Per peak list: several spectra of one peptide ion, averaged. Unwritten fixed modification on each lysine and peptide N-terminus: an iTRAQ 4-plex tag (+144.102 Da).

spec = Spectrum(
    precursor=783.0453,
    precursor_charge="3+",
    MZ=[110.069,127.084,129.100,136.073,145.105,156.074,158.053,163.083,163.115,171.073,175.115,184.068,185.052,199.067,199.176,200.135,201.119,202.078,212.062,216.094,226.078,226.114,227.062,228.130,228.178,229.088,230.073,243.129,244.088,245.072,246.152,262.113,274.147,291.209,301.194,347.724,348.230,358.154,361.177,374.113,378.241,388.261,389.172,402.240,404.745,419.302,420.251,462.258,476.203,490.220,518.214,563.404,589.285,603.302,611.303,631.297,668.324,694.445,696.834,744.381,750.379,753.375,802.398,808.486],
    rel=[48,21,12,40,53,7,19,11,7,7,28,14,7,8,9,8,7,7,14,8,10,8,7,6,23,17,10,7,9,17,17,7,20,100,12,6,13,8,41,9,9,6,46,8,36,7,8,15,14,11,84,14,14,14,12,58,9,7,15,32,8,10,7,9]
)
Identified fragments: {"145.105": "cleaved tag", "202.078": "int(ND-CO)", "227.062": "int(DE-H2O)", "230.073": "int(ND)", "243.129": "int(EI)", "245.072": "int(DE)", "246.152": "a1+", "274.147": "b1+", "291.209": "y1+", "347.724": "y3++", "358.154": "int(DEI)", "361.177": "a2+", "389.172": "b2+", "404.745": "y4++", "462.258": "y5++", "490.220": "a3+", "518.214": "b3+", "563.404": "y2+", "603.302": "a4+", "611.303": "y8-H3PO4++", "631.297": "b4+", "668.324": "y9-H3PO4++", "694.445": "y3+", "696.834": "y10-H3PO4++", "744.381": "b5+", "750.379": "parent-H3PO4+++", "753.375": "y11-H3PO4++", "808.486": "y4+"}
Plausible peptides: {"EDEILLGNS(+79.97)NDDNMKK": "99%"}
PTMs: phosphorylation on S9
Molecular formula: C86[13C]9H160N24[15N]3O37PS

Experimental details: The sample under study is from Plasmodium falciparum. Which fragmentation method? HCD.